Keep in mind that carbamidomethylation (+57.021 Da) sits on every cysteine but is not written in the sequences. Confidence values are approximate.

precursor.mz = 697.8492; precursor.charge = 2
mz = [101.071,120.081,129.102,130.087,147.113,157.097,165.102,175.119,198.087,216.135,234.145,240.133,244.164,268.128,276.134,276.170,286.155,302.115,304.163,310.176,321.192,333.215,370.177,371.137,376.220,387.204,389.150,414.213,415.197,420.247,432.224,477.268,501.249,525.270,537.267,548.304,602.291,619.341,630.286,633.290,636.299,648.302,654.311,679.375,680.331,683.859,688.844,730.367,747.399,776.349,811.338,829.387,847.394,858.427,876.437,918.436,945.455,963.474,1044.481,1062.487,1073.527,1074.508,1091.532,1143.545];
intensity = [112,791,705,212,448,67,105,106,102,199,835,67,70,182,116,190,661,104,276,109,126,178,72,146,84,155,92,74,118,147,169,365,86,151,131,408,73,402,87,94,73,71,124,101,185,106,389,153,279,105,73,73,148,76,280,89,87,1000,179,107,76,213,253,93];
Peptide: (+27.99)-KFQSEQAAGSVSK, 90%
Chemical formula: C59H95N17O22; Calculated mass: 1393.6838 Da; Mass error: +0.1 ppm; Explained intensity: 82%; Backbone bonds with an ion: 12 of 12; From protein: Mitochondrial fission 1 protein (Fis1, Q9CQ92); Position in protein: 20-32; Species: Mus musculus; Neutral mass: 1393.684 Da; Residues whose order the peaks leave open: none
Peak assignments:
963.47 → y(10)
234.15 → y(2)
120.08 → imm. F
129.10 → a(1)
286.16 → b(2)-H2O
147.11 → y(1)
548.30 → y(6)
619.34 → y(7)
688.84 → prec-H2O²⁺
477.27 → y(5)
876.44 → y(9)
747.40 → y(8)
304.16 → b(2)
1091.53 → y(11)
1074.51 → y(11)-NH3
130.09 → y(1)-NH3
216.14 → y(2)-H2O
276.17 → a(2)
1044.48 → b(10)-H2O
333.22 → y(3)
432.22 → b(3)
730.37 → y(8)-NH3
847.39 → b(7)
420.25 → y(4)
537.27 → y(11)-H2O²⁺
415.20 → b(3)-NH3
276.13 → internal FQ
101.07 → imm. Q
310.18 → y(7)²⁺
1062.49 → b(10)
776.35 → b(6)
1143.55 → b(11)-H2O
918.44 → b(8)
945.46 → y(10)-H2O
630.29 → b(5)-H2O
501.25 → b(4)-H2O
858.43 → y(9)-H2O
1073.53 → y(11)-H2O
414.21 → b(3)-H2O
829.39 → b(7)-H2O
648.30 → b(5)
157.10 → b(1)

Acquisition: Organism(s): Mus musculus. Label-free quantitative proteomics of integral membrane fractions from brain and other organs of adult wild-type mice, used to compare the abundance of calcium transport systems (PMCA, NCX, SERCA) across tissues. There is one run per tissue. Sample details: genotype: wild type; material: kidney; extract: integral membrane fraction (carbonate-extracted); time: adult. Peptides were produced with trypsin as the protease.